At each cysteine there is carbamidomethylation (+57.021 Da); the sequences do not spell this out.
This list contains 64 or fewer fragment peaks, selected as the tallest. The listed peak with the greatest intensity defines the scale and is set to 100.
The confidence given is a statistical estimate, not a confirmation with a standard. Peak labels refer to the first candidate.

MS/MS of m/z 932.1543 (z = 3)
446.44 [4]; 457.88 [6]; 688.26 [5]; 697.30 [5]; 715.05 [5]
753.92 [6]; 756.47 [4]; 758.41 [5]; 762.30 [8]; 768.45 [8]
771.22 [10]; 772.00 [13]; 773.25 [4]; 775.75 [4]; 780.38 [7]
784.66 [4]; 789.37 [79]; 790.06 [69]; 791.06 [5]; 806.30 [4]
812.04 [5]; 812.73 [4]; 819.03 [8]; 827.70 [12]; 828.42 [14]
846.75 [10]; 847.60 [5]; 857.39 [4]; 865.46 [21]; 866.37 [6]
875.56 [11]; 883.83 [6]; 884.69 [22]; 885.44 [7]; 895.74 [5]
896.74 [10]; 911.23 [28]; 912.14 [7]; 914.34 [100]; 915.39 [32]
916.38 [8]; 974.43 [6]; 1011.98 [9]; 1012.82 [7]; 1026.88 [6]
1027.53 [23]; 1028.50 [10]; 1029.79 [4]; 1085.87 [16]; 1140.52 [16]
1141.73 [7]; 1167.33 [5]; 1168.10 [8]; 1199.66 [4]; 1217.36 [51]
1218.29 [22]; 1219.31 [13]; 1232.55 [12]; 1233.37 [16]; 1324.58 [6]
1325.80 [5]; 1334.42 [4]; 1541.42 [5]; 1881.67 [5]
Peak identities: 688.26 = y6, 914.34 = y8, 1027.53 = y9, 1140.52 = y10, 789.37 = y15++, 846.75 = y16++, 911.23 = y17++, 1011.98 = y19++, 1085.87 = y20++, 865.46 = y23+++, 1217.36 = b10, 1541.42 = b14, 771.22 = b14++, 827.70 = b15++, 884.69 = b16++, 1232.55 = b22++, 1324.58 = b24++, 780.38 = y15-H2O++, 762.30 = b14-H2O++, 819.03 = b15-H2O++, 875.56 = b16-H2O++, 915.39 = y8 isotope, 1028.50 = y9 isotope, 1218.29 = b10 isotope
ID: SLCTYFSDKDPGGLLLLPEKNDLAK
Match probability: 99%
Modifications: only the fixed ones
Chemical formula: C125H200N30O40S
Calculated monoisotopic mass: 2793.4259 Da
Bonds covered: 13 of 24
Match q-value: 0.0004
Protein's organism: Homo sapiens
Order taken from the database: S1-L2, C3-Y5, S7-D8, P11-L14, P18-E19, K20-D22, L23-A24

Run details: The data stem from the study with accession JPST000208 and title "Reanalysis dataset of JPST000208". The origin of the sample is Homo sapiens. Conditions of this sample: material: cultured cells; health: colorectal cancer; mixed cell lines: SW480 (non-metastatic) and SW620 (metastatic). enzyme=trypsin. For these measurements the instrument was LTQ Orbitrap Velos. Fragments were measured at unit resolution, so match them within 0.5 m/z.